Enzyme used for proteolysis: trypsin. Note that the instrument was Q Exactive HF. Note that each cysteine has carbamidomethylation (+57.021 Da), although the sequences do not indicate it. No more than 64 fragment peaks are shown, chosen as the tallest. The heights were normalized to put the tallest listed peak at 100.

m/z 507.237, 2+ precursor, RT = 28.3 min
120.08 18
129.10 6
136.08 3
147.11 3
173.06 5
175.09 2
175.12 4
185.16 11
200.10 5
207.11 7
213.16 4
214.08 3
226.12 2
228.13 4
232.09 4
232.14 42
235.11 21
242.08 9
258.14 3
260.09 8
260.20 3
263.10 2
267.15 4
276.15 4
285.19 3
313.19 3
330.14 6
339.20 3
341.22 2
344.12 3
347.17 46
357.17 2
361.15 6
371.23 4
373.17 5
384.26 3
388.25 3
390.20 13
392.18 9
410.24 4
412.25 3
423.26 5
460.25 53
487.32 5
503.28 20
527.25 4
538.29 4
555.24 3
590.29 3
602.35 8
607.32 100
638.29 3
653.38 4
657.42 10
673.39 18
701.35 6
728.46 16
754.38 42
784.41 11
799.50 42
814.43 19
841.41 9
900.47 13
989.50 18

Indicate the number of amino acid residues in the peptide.
Its length is 9 residues.

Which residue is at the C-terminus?
Arginine (R)

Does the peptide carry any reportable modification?
Yes. To be listed: deamidation on N7.

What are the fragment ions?
y1 +R: 175.12
y2 +G: 232.14
y3 +N[Deamidated]: 347.17
y4 +I: 460.25
y5 +F: 607.32
y6 +F: 754.38
y7 +S: 841.41
b2 +DG: 173.06
b3 +S: 260.09
y3-17: 330.14
y5-17: 590.29
b3-18: 242.08
a3: 232.09
internal-SF-28: 207.11
internal-SF: 235.11
imm. F: 120.08

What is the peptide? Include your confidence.
DGSFFIN[Deamidated]GR [confident]

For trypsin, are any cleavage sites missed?
The peptide contains none.

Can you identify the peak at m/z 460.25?
The m/z 460.25 peak is y4, meaning the last 4 residues (INGR), charge 1+.

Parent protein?
Glyceraldehyde-3-phosphate dehydrogenase (PPAR00522_LOCUS9514, A0A7S0V1G1, Polytomella parva), residues 91 to 99 (shared; other genes: 1).